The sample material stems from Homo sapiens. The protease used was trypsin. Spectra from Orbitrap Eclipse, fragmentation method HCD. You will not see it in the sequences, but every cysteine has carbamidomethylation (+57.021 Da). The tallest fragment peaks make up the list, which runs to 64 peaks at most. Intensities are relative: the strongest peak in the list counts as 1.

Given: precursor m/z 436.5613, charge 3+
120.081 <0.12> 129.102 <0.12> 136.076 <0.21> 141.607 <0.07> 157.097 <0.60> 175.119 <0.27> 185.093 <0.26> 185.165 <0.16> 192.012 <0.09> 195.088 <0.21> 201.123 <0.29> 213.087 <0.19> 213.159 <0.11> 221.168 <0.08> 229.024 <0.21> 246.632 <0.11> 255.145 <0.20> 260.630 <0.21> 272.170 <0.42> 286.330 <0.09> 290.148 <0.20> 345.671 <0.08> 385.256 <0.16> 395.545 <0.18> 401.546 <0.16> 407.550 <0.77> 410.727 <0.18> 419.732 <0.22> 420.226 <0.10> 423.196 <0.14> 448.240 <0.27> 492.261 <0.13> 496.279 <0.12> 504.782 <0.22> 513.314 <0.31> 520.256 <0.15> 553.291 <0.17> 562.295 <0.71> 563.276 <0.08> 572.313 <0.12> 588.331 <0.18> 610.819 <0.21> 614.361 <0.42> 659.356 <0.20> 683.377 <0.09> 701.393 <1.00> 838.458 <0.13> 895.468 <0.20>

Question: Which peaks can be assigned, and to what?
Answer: y1 175.119, y2 272.170, y3 385.256, y4 513.314, y5 614.361, y6 701.393, y7 838.458, y7 2+ 419.732, y8 895.468, y8 2+ 448.240, y9 2+ 504.782, y10 2+ 562.295, y11 2+ 610.819, y11 3+ 407.550, b2 185.093, y2-NH3 255.145, y4-NH3 496.279, y6-H2O 683.377, y7-H2O 2+ 410.727, y10-H2O 2+ 553.291, a2 157.097, internal-GH 195.088, internal-PD 213.087, internal-DLGH 423.196

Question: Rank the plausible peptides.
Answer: SPDLGHSTQIPR
Confidence in the match: very strong, 99%